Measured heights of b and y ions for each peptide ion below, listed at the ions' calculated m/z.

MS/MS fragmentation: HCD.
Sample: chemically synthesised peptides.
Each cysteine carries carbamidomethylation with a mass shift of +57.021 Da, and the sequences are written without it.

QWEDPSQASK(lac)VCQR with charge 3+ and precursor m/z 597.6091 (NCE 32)
175.119 100 y1
303.178 57 y2
315.145 61 b2
444.188 26 b3
559.215 49 b4
562.277 27 y4
568.280 10 y9^2
616.806 81 y10^2
656.267 5 b5
743.299 26 b6
744.825 9 b12^2
808.854 2 b13^2
871.358 44 b7
942.395 12 b8
1029.427 7 b9
1048.520 11 y8

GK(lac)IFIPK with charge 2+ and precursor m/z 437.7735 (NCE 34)
147.113 17 y1
244.166 100 y2
258.145 39 b2
357.250 7 y3
371.229 14 b3
409.263 1 y6^2
504.318 6 y4
518.297 18 b4
617.402 10 y5
631.381 32 b5

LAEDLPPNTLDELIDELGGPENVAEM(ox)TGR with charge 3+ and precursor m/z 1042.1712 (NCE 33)
175.119 32 y1
185.128 45 b2
232.140 25 y2
314.171 13 b3
333.188 31 y3
429.198 78 b4
480.223 19 y4
542.282 29 b5
560.259 11 y10^2
588.769 6 y11^2
609.266 18 y5
680.303 92 y6
779.372 29 y7
893.415 40 y8
951.478 10 b9
1022.457 17 y9
1064.562 7 b10
1119.510 41 y10
1176.531 39 y11
1233.553 100 y12
1292.116 13 y24^2
1308.632 18 b12
1346.637 16 y13
1421.716 14 b13
1590.706 9 y15

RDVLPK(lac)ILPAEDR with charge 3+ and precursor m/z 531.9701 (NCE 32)
175.119 35 y1
242.648 1 b4^2
272.135 3 b2
290.146 10 y2
291.174 1 b5^2
294.143 27 y5^2
350.685 7 y6^2
371.204 8 b3
391.232 30 b6^2
419.188 3 y3
447.774 4 b7^2
484.288 21 b4
490.226 5 y4
555.811 4 y9^2
581.341 1 b5
587.278 100 y5
700.362 25 y6
710.396 1 b12^2
719.401 1 y12^2
781.457 31 b6
813.446 18 y7
894.541 30 b7
1007.625 4 b8
1013.563 3 y8
1110.615 1 y9

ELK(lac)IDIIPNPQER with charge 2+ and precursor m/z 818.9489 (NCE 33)
175.119 24 y1
243.134 5 b2
304.162 2 y2
443.250 42 b3
529.273 13 y4
556.334 3 b4
643.316 2 y5
671.361 7 b5
740.369 100 y6
784.445 4 b6
853.453 36 y7
966.537 23 y8
1081.564 59 y9
1194.648 40 y10
1394.764 3 y11

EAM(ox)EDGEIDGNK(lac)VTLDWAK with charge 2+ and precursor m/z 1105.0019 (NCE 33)
147.113 33 y1
201.087 17 b2
218.150 64 y2
348.122 38 b3
404.229 75 y3
519.256 75 y4
632.340 45 y5
733.388 100 y6
778.256 15 b7
832.456 50 y7
1032.572 20 y8
1203.637 59 y10
1318.664 57 y11
1431.748 36 y12
1617.812 24 y14

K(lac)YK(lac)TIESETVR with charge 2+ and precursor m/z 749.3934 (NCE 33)
175.119 19 y1
274.187 2 y2
364.187 25 b2
375.235 7 y3
504.278 3 y4
564.303 33 b3
567.804 4 y9^2
591.310 23 y5
649.335 2 y10^2
665.350 3 b4
720.352 36 y6
833.436 38 y7
934.484 100 y8
1134.600 95 y9
1297.663 29 y10

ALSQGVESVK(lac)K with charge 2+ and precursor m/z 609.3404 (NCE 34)
147.113 18 y1
185.128 47 b2
272.160 10 b3
347.229 52 y2
381.224 1 y6^2
446.297 11 y3
457.241 4 b5
473.764 3 y8^2
517.280 2 y9^2
533.329 34 y4
556.309 2 b6
662.372 47 y5
761.440 17 y6
818.462 100 y7
946.520 9 y8
1033.552 62 y9

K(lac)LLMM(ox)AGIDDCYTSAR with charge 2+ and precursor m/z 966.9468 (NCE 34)
175.119 56 y1
314.207 86 b2
333.188 11 y3
427.292 100 b3
434.236 18 y4
558.332 11 b4
597.299 7 y5
872.357 11 y7
1157.489 22 y10

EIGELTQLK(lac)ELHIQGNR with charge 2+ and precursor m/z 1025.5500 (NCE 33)
175.119 38 y1
243.134 23 b2
300.155 32 b3
346.183 30 y3
429.198 21 b4
474.242 52 y4
542.282 9 b5
583.817 6 y9^2
587.326 46 y5
607.319 7 b10^2
643.330 5 b6
704.389 8 y11^2
724.385 73 y6
754.913 17 y12^2
771.388 7 b7
811.455 12 y13^2
837.469 56 y7
884.472 6 b8
904.487 18 y15^2
966.512 82 y8
1166.628 100 y9
1279.712 76 y10
1407.770 49 y11
1508.818 71 y12
1621.902 16 y13
1807.966 7 y15

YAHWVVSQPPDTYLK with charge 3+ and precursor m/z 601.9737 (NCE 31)
147.113 44 y1
260.197 29 y2
368.697 9 y6^2
372.167 25 b3
378.695 9 b6^2
417.224 63 y7^2
524.308 10 y4
558.246 32 b4
657.314 60 b5
691.330 1 b12^2
736.388 63 y6
756.383 34 b6
833.440 100 y7
843.415 17 b7
961.499 1 y8
971.473 4 b8
1048.531 4 y9

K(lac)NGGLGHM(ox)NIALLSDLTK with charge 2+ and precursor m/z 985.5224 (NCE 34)
147.113 47 y1
248.160 100 y2
315.166 24 b2
361.245 58 y3
372.188 12 b3
429.209 12 b4
476.271 25 y4
499.230 8 b9^2
555.772 8 b10^2
563.304 68 y5
591.290 32 b11^2
676.388 38 y6
736.374 45 b7
789.472 34 y7
828.443 11 y16^2
860.509 41 y8
883.409 19 b8
997.452 10 b9
1087.636 21 y10
1110.536 12 b10
1181.573 19 b11
1234.671 13 y11
1294.657 19 b12
1407.741 15 b13
1428.752 13 y13